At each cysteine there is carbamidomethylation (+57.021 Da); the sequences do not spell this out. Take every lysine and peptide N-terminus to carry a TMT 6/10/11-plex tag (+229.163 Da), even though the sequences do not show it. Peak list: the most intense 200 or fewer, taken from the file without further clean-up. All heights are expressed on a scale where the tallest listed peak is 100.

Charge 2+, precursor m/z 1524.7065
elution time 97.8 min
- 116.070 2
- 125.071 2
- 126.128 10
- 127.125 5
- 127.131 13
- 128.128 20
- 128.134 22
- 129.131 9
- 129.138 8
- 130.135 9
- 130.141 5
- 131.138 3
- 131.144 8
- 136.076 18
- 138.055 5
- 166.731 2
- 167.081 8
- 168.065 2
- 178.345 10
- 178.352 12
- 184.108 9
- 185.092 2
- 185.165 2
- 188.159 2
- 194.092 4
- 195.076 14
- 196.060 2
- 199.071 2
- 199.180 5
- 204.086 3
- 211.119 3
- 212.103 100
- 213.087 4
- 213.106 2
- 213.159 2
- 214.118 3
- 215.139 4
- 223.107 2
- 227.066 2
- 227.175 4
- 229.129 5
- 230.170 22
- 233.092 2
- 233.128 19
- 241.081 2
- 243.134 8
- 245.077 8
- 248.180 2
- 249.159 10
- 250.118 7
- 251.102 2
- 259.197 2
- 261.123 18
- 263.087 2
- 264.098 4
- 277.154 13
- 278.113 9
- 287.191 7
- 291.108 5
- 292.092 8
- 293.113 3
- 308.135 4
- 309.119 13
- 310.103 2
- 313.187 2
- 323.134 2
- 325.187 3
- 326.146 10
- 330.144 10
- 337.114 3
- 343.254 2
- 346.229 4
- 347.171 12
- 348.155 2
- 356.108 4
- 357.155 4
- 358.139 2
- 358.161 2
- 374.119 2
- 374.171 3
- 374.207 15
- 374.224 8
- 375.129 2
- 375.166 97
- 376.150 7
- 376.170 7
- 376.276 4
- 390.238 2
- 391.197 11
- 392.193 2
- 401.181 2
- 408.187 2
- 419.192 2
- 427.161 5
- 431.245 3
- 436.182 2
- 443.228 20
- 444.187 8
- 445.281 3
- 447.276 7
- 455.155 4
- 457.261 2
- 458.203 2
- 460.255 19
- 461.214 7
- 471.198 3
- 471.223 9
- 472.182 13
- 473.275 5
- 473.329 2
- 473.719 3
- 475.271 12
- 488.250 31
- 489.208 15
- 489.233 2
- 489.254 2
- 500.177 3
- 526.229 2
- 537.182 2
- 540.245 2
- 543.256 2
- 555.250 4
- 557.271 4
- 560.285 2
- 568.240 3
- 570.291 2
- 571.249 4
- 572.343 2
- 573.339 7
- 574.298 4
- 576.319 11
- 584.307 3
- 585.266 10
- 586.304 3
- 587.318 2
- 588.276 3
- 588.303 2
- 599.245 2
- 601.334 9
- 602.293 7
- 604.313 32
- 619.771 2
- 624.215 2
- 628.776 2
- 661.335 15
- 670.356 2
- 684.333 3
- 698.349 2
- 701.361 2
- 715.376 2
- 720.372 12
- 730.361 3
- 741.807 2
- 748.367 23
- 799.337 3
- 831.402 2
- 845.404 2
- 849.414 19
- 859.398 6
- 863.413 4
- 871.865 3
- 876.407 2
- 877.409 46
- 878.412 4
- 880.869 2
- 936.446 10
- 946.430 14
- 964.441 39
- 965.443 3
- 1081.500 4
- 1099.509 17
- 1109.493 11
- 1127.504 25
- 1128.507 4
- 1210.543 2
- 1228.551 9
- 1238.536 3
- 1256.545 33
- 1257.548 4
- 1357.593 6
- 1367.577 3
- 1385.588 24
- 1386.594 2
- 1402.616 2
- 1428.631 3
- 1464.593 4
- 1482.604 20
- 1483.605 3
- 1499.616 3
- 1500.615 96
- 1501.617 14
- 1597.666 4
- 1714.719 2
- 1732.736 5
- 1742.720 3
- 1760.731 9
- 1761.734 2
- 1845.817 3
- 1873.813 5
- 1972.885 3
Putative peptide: GSTEGSESYEEDPYLVVNPNYLLED, 0.99
Modifications: only the fixed ones
Chemical formula: C131[13C]4H199N28[15N]O51
Mass error: +0.3 ppm
Intensity explained: 61%
Cleavages seen: 18 of 24
Protein: DNA replication licensing factor MCM6 (MCM6, Q14566)
Location: 797-821
Protein's organism: Homo sapiens
Precursor neutral mass: 3047.398 Da
Order not fixed by the main ion series: V17-N18, P19-L23, E24-D25
Marked peaks: {"263.087": "y2", "863.413": "y7", "287.191": "b1", "374.224": "b2", "475.271": "b3", "604.313": "b4", "661.335": "b5", "748.367": "b6", "877.409": "b7", "964.441": "b8", "1127.504": "b9", "1256.545": "b10", "1385.588": "b11", "1500.615": "b12", "1597.666": "b13", "1760.731": "b14", "1873.813": "b15", "1972.885": "b16", "245.077": "y2-H2O", "358.161": "y3-H2O", "845.404": "y7-H2O", "457.261": "b3-H2O", "586.304": "b4-H2O", "730.361": "b6-H2O", "859.398": "b7-H2O", "946.430": "b8-H2O", "1109.493": "b9-H2O", "1238.536": "b10-H2O", "1367.577": "b11-H2O", "1482.604": "b12-H2O", "1742.720": "b14-H2O", "259.197": "a1", "346.229": "a2", "447.276": "a3", "576.319": "a4", "720.372": "a6", "849.414": "a7", "936.446": "a8", "1099.509": "a9", "1228.551": "a10", "1357.593": "a11", "1732.736": "a14", "1845.817": "a15", "313.187": "int VVN", "326.146": "int NPN", "356.108": "int EED-H2O", "374.119": "int EED", "374.207": "int PYL", "375.166": "int PNY", "376.150": "int DPY", "390.238": "int YLL", "391.197": "int NYL", "473.275": "int PYLV", "488.250": "int PNYL", "489.208": "int NPNY", "489.233": "int DPYL", "537.182": "int YEED", "572.343": "int PYLVV", "601.334": "int PNYLL", "136.076": "immonium Y", "230.170": "whole tag", "126.128": "tag reporter", "127.125": "tag reporter", "127.131": "tag reporter", "128.128": "tag reporter", "128.134": "tag reporter", "129.131": "tag reporter", "129.138": "tag reporter", "130.135": "tag reporter", "130.141": "tag reporter", "131.138": "tag reporter", "131.144": "tag reporter", "376.170": "int PNY+i", "489.254": "int PNYL+i", "878.412": "b7+i", "965.443": "b8+i", "1128.507": "b9+i", "1257.548": "b10+i", "1386.594": "b11+i", "1483.605": "b12-H2O+i", "1501.617": "b12+i", "1761.734": "b14+i"}

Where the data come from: The study's record names Homo sapiens and Mus musculus. The sample: material: patient-derived xenograft tumor; clinical group: ER-positive breast cancer; fraction: 05. enzyme=trypsin. Fragmentation was carried out by HCD, with LTQ Orbitrap as the instrument.